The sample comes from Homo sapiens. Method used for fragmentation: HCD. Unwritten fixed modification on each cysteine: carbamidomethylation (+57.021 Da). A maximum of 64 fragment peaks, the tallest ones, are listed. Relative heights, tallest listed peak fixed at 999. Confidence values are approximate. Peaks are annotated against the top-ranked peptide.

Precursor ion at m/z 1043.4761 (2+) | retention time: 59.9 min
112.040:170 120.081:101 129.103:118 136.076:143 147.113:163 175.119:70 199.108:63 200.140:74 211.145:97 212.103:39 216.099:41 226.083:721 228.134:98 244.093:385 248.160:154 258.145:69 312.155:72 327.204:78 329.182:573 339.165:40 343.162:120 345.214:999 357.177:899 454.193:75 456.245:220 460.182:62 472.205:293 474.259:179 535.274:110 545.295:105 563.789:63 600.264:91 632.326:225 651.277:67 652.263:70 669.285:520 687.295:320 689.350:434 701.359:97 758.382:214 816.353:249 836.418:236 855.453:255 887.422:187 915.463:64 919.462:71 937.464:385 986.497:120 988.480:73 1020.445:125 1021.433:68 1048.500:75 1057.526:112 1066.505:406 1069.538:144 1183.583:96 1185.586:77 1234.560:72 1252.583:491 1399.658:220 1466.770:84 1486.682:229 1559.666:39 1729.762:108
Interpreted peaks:
y1: 147.113
y2: 248.160
y3: 345.214
y4: 474.259
y5: 545.295
y6: 632.326
y7: 689.350
y8: 836.418
y9: 937.464
y10: 1066.505
y11: 1252.583
y12: 1399.658
y13: 1486.682
y15: 1729.762
b2: 244.093
b3: 357.177
b4: 472.205
b5: 600.264
b6: 687.295
b8: 1020.445
y1-H2O: 129.103
y3-H2O: 327.204
y4-H2O: 456.245
y10-H2O: 1048.500
b2-H2O: 226.083
b3-H2O: 339.165
b4-H2O: 454.193
b6-H2O: 669.285
b7-H2O: 816.353
a2: 216.099
a3: 329.182
int PT: 199.108
int NI-CO: 200.140
int NI: 228.134
int NID: 343.162
immonium F: 120.081
What it could be: {"(ac)-SNIDQSFWETFGSAEPTK": 0.99}
Precursor mass error: +2.4 ppm; Share of listed intensity explained: 77%; Bond coverage: 16 of 17; Taxon: Homo sapiens; Neutral mass: 2084.938 Da